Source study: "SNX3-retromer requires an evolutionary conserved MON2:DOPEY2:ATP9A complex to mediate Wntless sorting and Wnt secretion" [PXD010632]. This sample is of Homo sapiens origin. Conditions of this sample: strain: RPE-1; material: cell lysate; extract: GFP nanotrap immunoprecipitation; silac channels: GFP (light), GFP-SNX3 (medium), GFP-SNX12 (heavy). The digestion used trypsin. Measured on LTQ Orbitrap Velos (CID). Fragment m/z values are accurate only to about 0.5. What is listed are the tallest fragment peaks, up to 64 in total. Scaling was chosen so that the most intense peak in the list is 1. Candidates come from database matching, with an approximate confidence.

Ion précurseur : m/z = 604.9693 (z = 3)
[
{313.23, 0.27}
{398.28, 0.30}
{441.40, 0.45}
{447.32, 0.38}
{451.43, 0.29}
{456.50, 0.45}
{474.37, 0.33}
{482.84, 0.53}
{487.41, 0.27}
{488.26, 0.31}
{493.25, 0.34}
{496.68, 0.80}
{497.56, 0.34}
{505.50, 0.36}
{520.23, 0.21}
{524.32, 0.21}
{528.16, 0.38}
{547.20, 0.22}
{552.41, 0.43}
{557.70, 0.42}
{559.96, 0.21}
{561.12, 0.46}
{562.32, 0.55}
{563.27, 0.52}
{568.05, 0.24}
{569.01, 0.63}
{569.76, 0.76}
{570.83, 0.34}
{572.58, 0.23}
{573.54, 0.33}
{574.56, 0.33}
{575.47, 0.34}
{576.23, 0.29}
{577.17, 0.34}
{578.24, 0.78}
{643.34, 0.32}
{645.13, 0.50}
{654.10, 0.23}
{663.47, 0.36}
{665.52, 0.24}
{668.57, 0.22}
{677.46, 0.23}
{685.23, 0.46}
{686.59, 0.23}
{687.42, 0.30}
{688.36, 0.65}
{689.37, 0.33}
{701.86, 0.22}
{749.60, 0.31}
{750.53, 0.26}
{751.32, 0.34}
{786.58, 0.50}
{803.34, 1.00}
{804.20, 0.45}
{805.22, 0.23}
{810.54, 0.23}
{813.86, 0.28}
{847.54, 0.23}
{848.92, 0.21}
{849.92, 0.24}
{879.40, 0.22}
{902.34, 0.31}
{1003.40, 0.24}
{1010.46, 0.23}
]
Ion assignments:
y3	313.23
y4	441.40
b8++	456.50
y5	528.16
b5	562.32
b11++	643.34
b6	663.47
y6	688.36
y6 M+1	689.37
b14++	786.58
y7	803.34
y7 M+1	804.20
b7	810.54
y8	902.34
y9	1003.40
b9	1010.46
Rank 1: AR(+10.01)VPQTFTVDC(+57.02)SQAGR(+10.01), 99%
Theoretical neutral mass: 1811.8852 Da
Cleavages seen: 10 of 15
Protein match: Filamin-C (FLNC, Q14315)
Location: 1459-1474